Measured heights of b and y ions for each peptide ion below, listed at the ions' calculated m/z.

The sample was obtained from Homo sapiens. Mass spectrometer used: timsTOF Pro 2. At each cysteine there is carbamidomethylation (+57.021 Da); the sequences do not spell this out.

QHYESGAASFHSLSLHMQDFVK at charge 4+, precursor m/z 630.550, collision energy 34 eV
266.1248 | 380 (b2)
384.1915 | 673 (y6++)
393.2496 | 562 (y3)
422.6828 | 610 (b8++)
429.1881 | 389 (b3)
452.7209 | 423 (y7++)
508.2766 | 644 (y4)
558.2307 | 414 (b4)
636.3351 | 707 (y5)
645.2627 | 707 (b5)
651.7785 | 596 (b12++)
652.8370 | 524 (y11++)
702.2842 | 293 (b6)
721.3665 | 784 (y12++)
751.8366 | 414 (b14++)
767.3756 | 1000 (y6)
773.3213 | 505 (b7)
794.9007 | 635 (y13++)
808.3786 | 106 (b15++)
838.4167 | 389 (y14++)
844.3584 | 423 (b8)
873.9352 | 683 (y15++)
904.4346 | 264 (y7)
909.4538 | 197 (y16++)
931.3904 | 192 (b9)
937.9645 | 702 (y17++)
981.4805 | 519 (y18++)
1046.0018 | 505 (y19++)
1078.4589 | 365 (b10)
1104.5507 | 163 (y9)
1217.6348 | 245 (y10)
1304.6667 | 404 (y11)

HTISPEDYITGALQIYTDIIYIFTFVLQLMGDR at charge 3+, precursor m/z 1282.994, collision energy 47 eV
478.2079 | 625 (y4)
591.2919 | 1000 (y5)
719.3505 | 104 (y6)
832.4346 | 604 (y7)
931.5030 | 708 (y8)
952.4755 | 729 (b17++)
1078.5714 | 312 (y9)
1123.0730 | 448 (b20++)
1326.6875 | 302 (y11)
1334.6809 | 94 (b23++)

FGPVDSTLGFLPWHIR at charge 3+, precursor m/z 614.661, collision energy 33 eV
354.7007 | 825 (y5++)
425.2619 | 730 (y3)
516.2453 | 409 (b5)
603.2773 | 343 (b6)
611.3412 | 591 (y4)
704.3250 | 584 (b7)
708.3940 | 927 (y5)
721.3830 | 489 (y12++)
770.9172 | 263 (y13++)
817.4091 | 649 (b8)
819.4435 | 1000 (y14++)
821.4781 | 350 (y6)
874.4305 | 518 (b9)
968.5465 | 321 (y7)
1021.4989 | 146 (b10)
1025.5680 | 358 (y8)
1138.6520 | 314 (y9)

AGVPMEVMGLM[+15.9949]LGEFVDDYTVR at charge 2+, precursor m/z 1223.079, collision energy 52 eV
585.2701 | 955 (b6)
653.3253 | 398 (y5)
768.3522 | 568 (y6)
815.3790 | 727 (b8)
872.4005 | 1000 (b9)
985.4846 | 807 (b10)
1143.5317 | 830 (y9)
1200.5531 | 807 (y10)
1630.7781 | 455 (y14)

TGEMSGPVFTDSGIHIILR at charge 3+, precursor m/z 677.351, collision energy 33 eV
288.1190 | 294 (b3)
326.2187 | 285 (y5++)
401.2871 | 276 (y3)
419.1595 | 325 (b4)
454.7874 | 225 (y8++)
506.1915 | 176 (b5)
512.3009 | 254 (y9++)
514.3712 | 232 (y4)
562.8248 | 185 (y10++)
563.2130 | 176 (b6)
636.3589 | 730 (y11++)
651.4301 | 579 (y5)
660.2657 | 109 (b7)
685.8932 | 260 (y12++)
734.4196 | 227 (y13++)
759.3342 | 240 (b8)
762.9303 | 1000 (y14++)
764.5141 | 187 (y6)
806.4463 | 488 (y15++)
821.5356 | 363 (y7)
871.9666 | 682 (y16++)
906.4026 | 131 (b9)
908.5676 | 361 (y8)
928.4666 | 214 (b18++)
936.4879 | 256 (y17++)
964.9986 | 229 (y18++)
1007.4503 | 111 (b10)
1023.5945 | 278 (y9)
1122.4772 | 127 (b11)
1124.6422 | 218 (y10)
1271.7107 | 290 (y11)
1370.7791 | 82 (y12)

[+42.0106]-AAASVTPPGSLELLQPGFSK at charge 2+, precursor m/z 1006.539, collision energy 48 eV
256.1292 | 200 (b3)
343.1612 | 277 (b4)
438.2347 | 327 (y4)
442.2296 | 292 (b5)
535.2875 | 615 (y5)
543.2773 | 1000 (b6)
663.3461 | 242 (y6)
737.3828 | 212 (b8)
776.4301 | 300 (y7)
881.4363 | 88 (b10)
889.5142 | 273 (y8)
994.5204 | 85 (b11)
1018.5568 | 346 (y9)
1131.6409 | 231 (y10)
1218.6729 | 223 (y11)
1236.6471 | 158 (b13)
1372.7471 | 242 (y13)
1469.7998 | 281 (y14)
1570.8475 | 138 (y15)